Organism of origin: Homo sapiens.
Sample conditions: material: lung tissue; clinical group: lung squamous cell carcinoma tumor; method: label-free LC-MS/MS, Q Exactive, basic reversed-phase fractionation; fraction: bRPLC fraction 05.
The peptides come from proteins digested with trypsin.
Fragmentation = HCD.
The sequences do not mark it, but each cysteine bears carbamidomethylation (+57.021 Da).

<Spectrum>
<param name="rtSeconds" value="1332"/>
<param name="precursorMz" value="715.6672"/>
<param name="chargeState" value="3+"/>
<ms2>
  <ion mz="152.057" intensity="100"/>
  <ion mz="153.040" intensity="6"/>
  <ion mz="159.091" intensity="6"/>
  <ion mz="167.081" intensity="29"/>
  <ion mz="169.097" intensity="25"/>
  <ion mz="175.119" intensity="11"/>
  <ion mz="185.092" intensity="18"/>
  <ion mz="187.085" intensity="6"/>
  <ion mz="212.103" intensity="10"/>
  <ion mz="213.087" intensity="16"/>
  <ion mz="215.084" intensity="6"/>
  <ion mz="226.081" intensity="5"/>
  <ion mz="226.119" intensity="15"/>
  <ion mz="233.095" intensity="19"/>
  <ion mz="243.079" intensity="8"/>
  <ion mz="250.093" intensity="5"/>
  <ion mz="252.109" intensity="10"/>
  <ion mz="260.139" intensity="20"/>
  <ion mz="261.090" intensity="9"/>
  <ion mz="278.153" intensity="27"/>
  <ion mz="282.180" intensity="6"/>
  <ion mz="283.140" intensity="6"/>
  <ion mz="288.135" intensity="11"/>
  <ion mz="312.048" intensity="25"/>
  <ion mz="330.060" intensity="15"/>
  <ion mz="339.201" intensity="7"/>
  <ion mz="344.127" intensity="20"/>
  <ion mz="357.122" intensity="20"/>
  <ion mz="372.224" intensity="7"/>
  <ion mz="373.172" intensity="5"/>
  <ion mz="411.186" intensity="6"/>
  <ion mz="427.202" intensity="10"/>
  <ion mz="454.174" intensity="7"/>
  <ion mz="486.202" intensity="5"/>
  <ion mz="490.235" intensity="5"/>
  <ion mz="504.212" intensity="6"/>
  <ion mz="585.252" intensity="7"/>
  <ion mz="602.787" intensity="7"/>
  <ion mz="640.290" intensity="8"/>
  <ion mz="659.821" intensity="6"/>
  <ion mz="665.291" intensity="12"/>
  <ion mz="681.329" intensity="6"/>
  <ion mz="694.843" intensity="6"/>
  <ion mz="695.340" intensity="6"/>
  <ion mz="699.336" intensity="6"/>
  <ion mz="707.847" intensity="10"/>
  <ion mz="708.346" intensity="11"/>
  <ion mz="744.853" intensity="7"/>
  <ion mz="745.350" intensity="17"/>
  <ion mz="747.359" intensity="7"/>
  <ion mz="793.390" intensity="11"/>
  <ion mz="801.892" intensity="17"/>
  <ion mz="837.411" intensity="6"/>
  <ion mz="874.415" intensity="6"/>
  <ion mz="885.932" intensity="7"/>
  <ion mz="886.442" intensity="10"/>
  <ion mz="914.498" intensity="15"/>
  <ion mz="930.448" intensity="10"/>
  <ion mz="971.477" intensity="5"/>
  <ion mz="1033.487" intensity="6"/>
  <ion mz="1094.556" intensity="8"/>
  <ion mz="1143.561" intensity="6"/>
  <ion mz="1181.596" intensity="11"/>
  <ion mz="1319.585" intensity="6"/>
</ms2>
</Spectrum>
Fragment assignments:
  278.153 y2 +MK
  602.787 y10²⁺
  1319.585 y11 +D
  745.350 y13²⁺ +GI
  801.892 y14²⁺ +L
  837.411 y15²⁺ +A
  885.932 y16²⁺ +P
  261.090 b2 +EM
  707.847 y12-H2O²⁺
  793.390 y14-NH3²⁺
  243.079 b2-H2O
  357.122 b3-H2O
  454.174 b4-H2O
  233.095 a2
  411.186 internal CLH
  708.346 y12-H2O²⁺ 13C
Matches:
- EMNPALGIDCLHKGTN(deam)DMK, probability 0.85
- EMNPALGIDCLHKGTNDMK selected as M+1, probability 0.05
Deamidation and a 13C precursor both add about 1 Da.
Order not shown by the fragments: E1-M2, G7-I8, C10-D17, M18-K19